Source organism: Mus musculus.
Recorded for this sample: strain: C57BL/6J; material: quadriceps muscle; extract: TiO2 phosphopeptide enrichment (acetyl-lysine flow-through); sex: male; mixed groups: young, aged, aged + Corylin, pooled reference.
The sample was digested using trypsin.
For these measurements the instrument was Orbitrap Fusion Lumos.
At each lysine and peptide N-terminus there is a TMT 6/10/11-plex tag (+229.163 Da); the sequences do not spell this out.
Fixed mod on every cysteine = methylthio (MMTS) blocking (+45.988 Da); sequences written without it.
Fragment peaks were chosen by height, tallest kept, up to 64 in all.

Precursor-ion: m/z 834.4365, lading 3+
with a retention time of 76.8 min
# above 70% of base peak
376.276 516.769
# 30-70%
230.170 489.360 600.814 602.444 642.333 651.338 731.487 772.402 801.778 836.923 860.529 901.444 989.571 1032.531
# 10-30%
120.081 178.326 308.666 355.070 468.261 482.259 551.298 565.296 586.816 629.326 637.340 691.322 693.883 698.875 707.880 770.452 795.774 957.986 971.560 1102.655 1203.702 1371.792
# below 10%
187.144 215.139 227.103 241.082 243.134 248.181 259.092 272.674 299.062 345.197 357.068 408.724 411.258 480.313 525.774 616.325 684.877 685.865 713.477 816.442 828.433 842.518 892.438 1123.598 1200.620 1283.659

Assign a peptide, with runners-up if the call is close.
{"DRDVTFS(ph)PATIEEELIK": 0.99}

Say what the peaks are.
m/z 376.28: y1
m/z 489.36: y2
m/z 602.44: y3
m/z 731.49: y4
m/z 860.53: y5
m/z 989.57: y6
m/z 1102.66: y7
m/z 1203.70: y8
m/z 1371.79: y10
m/z 629.33: y14^3
m/z 345.20: b1
m/z 616.33: b3
m/z 308.67: b3^2
m/z 816.44: b5
m/z 408.72: b5^2
m/z 482.26: b6^2
m/z 713.48: y4-18
m/z 842.52: y5-18
m/z 971.56: y6-18
m/z 1032.53: b7-98
m/z 516.77: b7-98^2
m/z 565.30: b8-98^2
m/z 1200.62: b9-98
m/z 600.81: b9-98^2
m/z 651.34: b10-98^2
m/z 691.32: b10-18^2
m/z 707.88: b11-98^2
m/z 772.40: b12-98^2
m/z 836.92: b13-98^2
m/z 901.44: b14-98^2
m/z 957.99: b15-98^2
m/z 801.78: precursor-98^3
m/z 828.43: precursor-18^3
m/z 187.14: int(TI-28)
m/z 215.14: int(TI)
m/z 241.08: int(EE-18)
m/z 243.13: int(IE)
m/z 259.09: int(EE)
m/z 120.08: immonium F
m/z 230.17: cleaved tag